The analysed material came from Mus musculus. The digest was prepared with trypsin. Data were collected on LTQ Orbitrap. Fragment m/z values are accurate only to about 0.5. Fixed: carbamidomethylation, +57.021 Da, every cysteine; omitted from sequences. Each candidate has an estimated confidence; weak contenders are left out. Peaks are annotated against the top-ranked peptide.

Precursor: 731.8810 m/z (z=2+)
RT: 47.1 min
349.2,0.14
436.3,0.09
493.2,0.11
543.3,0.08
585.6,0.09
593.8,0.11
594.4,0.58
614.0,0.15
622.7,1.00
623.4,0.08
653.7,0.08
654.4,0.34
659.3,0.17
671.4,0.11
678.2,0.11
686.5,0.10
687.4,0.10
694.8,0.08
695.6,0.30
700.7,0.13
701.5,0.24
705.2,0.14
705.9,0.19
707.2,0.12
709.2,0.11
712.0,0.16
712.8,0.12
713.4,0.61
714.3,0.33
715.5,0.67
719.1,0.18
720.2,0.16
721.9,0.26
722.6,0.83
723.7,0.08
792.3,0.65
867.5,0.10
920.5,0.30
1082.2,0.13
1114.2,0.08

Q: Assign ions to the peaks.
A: 349.2 is y3 +PAR[Label:13C(6)], 436.3 is y4 +S, 493.2 is y5 +G, 678.2 is y7 +NA, 792.3 is y9 +GG, 920.5 is y10 +Q, 594.4 is y13++ +PGL, 622.7 is y14++ +G, 543.3 is b6, 671.4 is b7 +Q, 654.4 is b7-NH3, 722.6 is prec-H2O++

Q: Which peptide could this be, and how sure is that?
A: AFGPGLQGGNAGSPAR[Label:13C(6)]
Est. probability: 0.99
Next best: none

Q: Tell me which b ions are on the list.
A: b6 and b7.